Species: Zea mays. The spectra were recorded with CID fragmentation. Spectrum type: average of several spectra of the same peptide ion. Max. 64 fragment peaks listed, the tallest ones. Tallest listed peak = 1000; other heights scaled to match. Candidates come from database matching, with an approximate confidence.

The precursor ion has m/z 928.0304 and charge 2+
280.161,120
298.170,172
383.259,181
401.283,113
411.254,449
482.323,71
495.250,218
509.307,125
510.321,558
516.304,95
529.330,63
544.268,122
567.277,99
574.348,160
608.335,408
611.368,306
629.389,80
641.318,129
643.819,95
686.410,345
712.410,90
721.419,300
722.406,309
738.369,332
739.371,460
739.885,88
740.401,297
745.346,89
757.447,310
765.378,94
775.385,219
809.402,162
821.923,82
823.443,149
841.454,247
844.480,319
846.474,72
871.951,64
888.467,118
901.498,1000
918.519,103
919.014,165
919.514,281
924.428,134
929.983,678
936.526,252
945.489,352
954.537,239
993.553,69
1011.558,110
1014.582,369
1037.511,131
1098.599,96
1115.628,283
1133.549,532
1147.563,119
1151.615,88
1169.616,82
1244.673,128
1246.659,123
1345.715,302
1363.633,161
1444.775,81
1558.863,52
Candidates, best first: {"PTVLVTETLGSAGLDLLR": 0.99}
PTMs: none; Molecular formula: C82H143N21O27; Share of listed intensity explained: 52%; Bonds covered: 13 of 17
Interpreted peaks:
| m/z | ion |
|---|---|
| 401.283 | y3 |
| 516.304 | y4 |
| 629.389 | y5 |
| 686.410 | y6 |
| 757.447 | y7 |
| 844.480 | y8 |
| 901.498 | y9 |
| 1014.582 | y10 |
| 1115.628 | y11 |
| 1244.673 | y12 |
| 1345.715 | y13 |
| 1444.775 | y14 |
| 298.170 | b3 |
| 411.254 | b4 |
| 510.321 | b5 |
| 611.368 | b6 |
| 841.454 | b8 |
| 954.537 | b9 |
| 1011.558 | b10 |
| 1098.599 | b11 |
| 1169.616 | b12 |
| 280.161 | b3-H2O |
| 823.443 | b8-H2O |
| 936.526 | b9-H2O |
| 993.553 | b10-H2O |
| 1151.615 | b12-H2O |
| 383.259 | a4 |
| 482.323 | a5 |
| 919.014 | prec-H2O++ |
| 919.514 | prec-H2O++ isotope |